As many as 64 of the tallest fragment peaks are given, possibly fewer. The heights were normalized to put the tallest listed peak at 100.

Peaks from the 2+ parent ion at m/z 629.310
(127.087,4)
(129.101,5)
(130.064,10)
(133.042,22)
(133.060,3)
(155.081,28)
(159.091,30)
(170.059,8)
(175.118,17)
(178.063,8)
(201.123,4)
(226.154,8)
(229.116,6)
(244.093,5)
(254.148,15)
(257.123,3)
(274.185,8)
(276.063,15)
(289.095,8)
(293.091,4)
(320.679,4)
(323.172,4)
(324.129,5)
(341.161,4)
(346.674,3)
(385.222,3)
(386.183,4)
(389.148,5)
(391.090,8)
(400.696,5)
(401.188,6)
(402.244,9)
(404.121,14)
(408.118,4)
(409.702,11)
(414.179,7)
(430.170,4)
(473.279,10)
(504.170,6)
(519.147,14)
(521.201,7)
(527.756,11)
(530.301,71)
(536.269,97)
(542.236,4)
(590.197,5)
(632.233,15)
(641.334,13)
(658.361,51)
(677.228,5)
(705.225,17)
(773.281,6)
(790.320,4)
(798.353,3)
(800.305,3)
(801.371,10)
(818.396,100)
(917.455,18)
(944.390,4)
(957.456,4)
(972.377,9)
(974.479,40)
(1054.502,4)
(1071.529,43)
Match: WPGVC[Carbamidomethyl]QGAQVR 99%
Modifications: carbamidomethylation on C5; Formula: C54H84N18O15S; Share of listed intensity explained: 73%; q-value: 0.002; Precursor neutral mass: 1256.605 Da; Order not shown by the fragments: none
Fragment assignments: internal-PG-CO at 127.087 | imm. C(cam) at 133.042 | internal-PG at 155.081 | imm. W at 159.091 | y1 at 175.118 | internal-PGV at 254.148 | internal-QGA at 257.123 | y2 at 274.185 | internal-C[Carbamidomethyl]Q at 289.095 | b3 at 341.161 | y3-NH3 at 385.222 | y7-NH3 2+ at 401.188 | y3 at 402.244 | y7 2+ at 409.702 | internal-PGVC[Carbamidomethyl] at 414.179 | y4 at 473.279 | y10-NH3 2+ at 527.756 | y5 at 530.301 | y10 2+ at 536.269 | internal-PGVC[Carbamidomethyl]Q at 542.236 | y6-NH3 at 641.334 | y6 at 658.361 | y7-NH3 at 801.371 | y7 at 818.396 | y8 at 917.455 | y9-NH3 at 957.456 | y9 at 974.479 | y10-NH3 at 1054.502 | y10 at 1071.529

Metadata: The analysed material came from Caenorhabditis elegans. Cleavage enzyme: trypsin. Acquisition details: instrument Orbitrap Exploris 480, fragmentation HCD.